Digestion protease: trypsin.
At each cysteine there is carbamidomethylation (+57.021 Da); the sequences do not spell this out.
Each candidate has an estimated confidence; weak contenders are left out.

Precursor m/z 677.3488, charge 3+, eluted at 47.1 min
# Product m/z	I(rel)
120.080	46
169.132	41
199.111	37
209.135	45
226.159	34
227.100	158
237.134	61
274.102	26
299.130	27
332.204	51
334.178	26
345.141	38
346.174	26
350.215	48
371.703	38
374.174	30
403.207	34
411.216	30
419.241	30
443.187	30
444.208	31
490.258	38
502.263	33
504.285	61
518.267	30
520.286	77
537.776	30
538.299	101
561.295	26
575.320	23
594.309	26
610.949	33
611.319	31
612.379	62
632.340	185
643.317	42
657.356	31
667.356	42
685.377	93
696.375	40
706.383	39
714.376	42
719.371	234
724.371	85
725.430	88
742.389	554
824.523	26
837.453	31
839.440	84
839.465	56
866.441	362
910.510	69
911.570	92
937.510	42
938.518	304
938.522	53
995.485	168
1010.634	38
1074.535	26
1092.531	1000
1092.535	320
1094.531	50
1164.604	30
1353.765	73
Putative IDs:
1) HVLSTFGPVPEFSGATVER - 0.99
PTMs: none
Error: -1.1 ppm
Cleavages seen: 13 of 18
Neutral mass: 2029.025 Da
Order taken from the database: H1-V2, S4-T5, T16-R19
Interpreted peaks: 120.080 imm F, 237.134 b2, 332.204 b3-H2O, 334.178 b6-H2O++, 350.215 b3, 371.703 b7++, 374.174 internal PEF, 411.216 b8-H2O++, 419.241 b4-H2O, 504.285 y4, 520.286 b5-H2O, 538.299 b5, 575.320 y5, 632.340 y6, 667.356 b6-H2O, 685.377 b6, 719.371 y7, 724.371 b7-H2O, 742.389 b7, 839.440 b8, 866.441 y8, 938.518 b9, 995.485 y9, 1074.535 y10-H2O, 1092.531 y10, 1164.604 b11